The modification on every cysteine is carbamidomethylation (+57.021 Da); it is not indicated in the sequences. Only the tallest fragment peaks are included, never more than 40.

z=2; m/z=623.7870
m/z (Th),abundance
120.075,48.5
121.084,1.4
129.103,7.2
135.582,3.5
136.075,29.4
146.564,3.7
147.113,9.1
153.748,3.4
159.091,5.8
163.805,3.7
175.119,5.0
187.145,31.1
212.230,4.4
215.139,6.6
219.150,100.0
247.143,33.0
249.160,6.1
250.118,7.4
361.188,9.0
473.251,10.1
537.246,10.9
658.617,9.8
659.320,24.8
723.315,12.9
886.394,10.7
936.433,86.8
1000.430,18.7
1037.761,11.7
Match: FVNYWNM(ox)TR
Probability: 99%
Other contenders: none
PTMs: oxidation on M7
Elemental formula: C57H79N15O15S
Calculated monoisotopic mass: 1245.5601 Da
Precursor error: -0.5 ppm
Backbone bonds with an ion: 5 of 8
Protein match: Phospholipid/glycerol acyltransferase domain-containing protein (PF3D7_1447700, Q8IKZ8)
Residues: 329-337
Taxon: Plasmodium falciparum
Observed mass: 1245.559 Da
Fragment matches:
219.150 → a2
936.433 → y7-CH4SO
247.143 → b2
136.075 → imm. Y
1000.430 → y7
723.315 → y5
537.246 → y4
886.394 → y6
361.188 → b3
159.091 → imm. W
175.119 → y1

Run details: Sample origin: Plasmodium falciparum 3D7. Sample details: strain: 3D7; material: schizont-stage parasites (saponin-lysed infected erythrocytes); treatment: vehicle (DMSO); time: 11 hours labelling, 34 to 45 hours post-invasion; medium: RPMI 1640 with Albumax II; extract: YnMyr-labelled proteins, neutravidin enriched. Proteolysis was carried out with trypsin. The measurements were made on Q Exactive.